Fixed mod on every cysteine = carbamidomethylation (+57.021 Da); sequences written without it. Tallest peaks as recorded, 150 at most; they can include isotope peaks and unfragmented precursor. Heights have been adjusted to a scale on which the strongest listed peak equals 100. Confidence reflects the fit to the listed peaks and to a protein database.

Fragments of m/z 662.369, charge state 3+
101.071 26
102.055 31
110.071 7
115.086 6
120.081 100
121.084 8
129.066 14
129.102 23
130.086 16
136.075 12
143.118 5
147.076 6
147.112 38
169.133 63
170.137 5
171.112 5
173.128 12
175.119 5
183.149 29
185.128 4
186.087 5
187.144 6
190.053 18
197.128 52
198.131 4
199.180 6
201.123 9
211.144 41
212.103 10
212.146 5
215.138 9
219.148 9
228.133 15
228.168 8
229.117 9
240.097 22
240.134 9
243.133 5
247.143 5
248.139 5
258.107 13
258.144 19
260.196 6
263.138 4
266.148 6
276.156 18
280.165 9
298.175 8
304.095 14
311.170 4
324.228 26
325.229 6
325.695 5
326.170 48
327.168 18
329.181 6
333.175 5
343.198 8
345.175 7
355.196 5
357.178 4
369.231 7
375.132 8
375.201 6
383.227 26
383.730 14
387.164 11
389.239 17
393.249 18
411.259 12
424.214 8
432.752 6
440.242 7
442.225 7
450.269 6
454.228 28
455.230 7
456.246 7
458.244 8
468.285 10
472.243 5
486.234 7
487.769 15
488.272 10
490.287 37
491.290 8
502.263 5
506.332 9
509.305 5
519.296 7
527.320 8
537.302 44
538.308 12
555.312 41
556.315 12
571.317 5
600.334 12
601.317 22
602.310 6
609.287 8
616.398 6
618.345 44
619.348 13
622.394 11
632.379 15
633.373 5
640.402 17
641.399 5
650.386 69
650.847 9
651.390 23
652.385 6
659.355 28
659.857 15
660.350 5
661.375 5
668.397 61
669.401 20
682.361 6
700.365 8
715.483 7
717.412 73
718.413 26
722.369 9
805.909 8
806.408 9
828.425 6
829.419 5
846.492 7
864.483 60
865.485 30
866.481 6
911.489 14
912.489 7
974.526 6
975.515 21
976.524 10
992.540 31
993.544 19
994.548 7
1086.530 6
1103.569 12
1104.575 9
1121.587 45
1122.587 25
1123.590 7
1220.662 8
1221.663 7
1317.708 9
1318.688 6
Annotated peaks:
147.112: y1+ +K
276.156: y2+ +E
389.239: y3+ +L
490.287: y4+ +T
618.345: y5+ +Q
717.412: y6+ +V
864.483: y7+ +F
992.540: y8+ +Q
1121.587: y9+ +E
1220.662: y10+ +V
1317.708: y11+ +P
659.355: y11++
211.144: b2+ +PL
324.228: b3+ +L
411.259: b4+ +S
468.285: b5+ +G
555.312: b6+ +S
668.397: b7+ +I
129.102: y1-H2O+
130.086: y1-NH3+
258.144: y2-H2O+
600.334: y5-H2O+
601.317: y5-NH3+
974.526: y8-H2O+
975.515: y8-NH3+
487.769: y8-H2O++
1103.569: y9-H2O+
602.310: y10-NH3++
650.847: y11-NH3++
393.249: b4-H2O+
450.269: b5-H2O+
537.302: b6-H2O+
650.386: b7-H2O+
183.149: a2+
527.320: a6+
640.402: a7+
169.133: internal-PV-CO
173.128: internal-LS-CO
187.144: internal-TL-CO
197.128: internal-PV
201.123: internal-LS
215.138: internal-TL
219.148: internal-FV-CO
228.133: internal-VQ
229.117: internal-VE
240.097: internal-EQ-H2O
243.133: internal-LE
247.143: internal-FV
258.107: internal-EQ
280.165: internal-SIP-H2O
298.175: internal-SIP
311.170: internal-VQT-H2O
326.170: internal-PVE
329.181: internal-VQT
343.198: internal-QTL
345.175: internal-LSGS
355.196: internal-GSIP
357.178: internal-VEQ
375.201: internal-QFV
454.228: internal-PVEQ
472.243: internal-QTLE
700.365: internal-PVEQFV
101.071: immonium Q
102.055: immonium E
120.081: immonium F
121.084: immonium F iso1
170.137: internal-PV-CO iso1
198.131: internal-PV iso1
212.146: b2+ iso1
325.229: b3+ iso1
455.230: internal-PVEQ iso1
488.272: y8-H2O++ iso1
491.290: y4+ iso1
538.308: b6-H2O+ iso1
556.315: b6+ iso1
619.348: y5+ iso1
651.390: b7-H2O+ iso1
659.857: y11++ iso1
669.401: b7+ iso1
718.413: y6+ iso1
865.485: y7+ iso1
866.481: y7+ iso2
976.524: y8-NH3+ iso1
993.544: y8+ iso1
994.548: y8+ iso2
1104.575: y9-H2O+ iso1
1122.587: y9+ iso1
1123.590: y9+ iso2
1221.663: y10+ iso1
Proposed sequence: PLLSGSIPVEQFVQTLEK, probability 0.99
PTMs: none; Molecular formula: C91H149N21O28; Theoretical neutral mass: 1984.0881 Da; Source protein: Integrator complex subunit 9 (INTS9, Q9NV88); Measured neutral mass: 1984.085 Da; Residues whose order the peaks leave open: P1-L2

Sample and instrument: Taxon: Homo sapiens. For digestion, trypsin was used. Peptide fragmentation: HCD.